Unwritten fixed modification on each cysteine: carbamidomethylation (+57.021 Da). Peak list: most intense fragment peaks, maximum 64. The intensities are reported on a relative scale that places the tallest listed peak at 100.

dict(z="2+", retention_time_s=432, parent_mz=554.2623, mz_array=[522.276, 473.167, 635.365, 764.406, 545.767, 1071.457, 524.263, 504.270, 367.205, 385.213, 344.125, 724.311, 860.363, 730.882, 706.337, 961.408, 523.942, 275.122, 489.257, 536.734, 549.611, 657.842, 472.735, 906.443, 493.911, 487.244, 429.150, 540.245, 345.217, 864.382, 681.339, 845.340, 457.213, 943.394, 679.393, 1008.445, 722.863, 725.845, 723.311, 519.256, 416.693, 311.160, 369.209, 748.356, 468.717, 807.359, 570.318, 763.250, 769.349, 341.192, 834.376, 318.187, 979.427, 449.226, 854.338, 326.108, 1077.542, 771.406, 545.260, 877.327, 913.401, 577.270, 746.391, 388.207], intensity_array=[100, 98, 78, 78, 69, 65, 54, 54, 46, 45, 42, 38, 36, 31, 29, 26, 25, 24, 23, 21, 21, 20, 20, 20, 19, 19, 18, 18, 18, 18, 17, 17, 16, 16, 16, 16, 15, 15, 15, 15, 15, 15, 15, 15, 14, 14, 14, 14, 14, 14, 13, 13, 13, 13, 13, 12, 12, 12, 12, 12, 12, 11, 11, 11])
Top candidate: (pyro)-QTMEIHHTK (99%)
Monoisotopic mass: 1106.5179 Da
Matched intensity: 44%
Backbone bonds with an ion: 6 of 8
Neutral mass: 1106.510 Da
Order not shown by the fragments: Q1-M3
Fragment annotation:
internal HH	275.122
y5++	318.187
b3	344.125
y3-H2O	367.205
y3	385.213
internal IHH	388.207
b4	473.167
internal IHHT	489.257
y4-H2O	504.270
y4	522.276
parent-H2O++	545.260
y5	635.365
b6	723.311
y6-H2O	746.391
y6	764.406
b7	860.363
b8-H2O	943.394
b8	961.408

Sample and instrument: Enzyme: trypsin. Acquired on timsTOF Pro.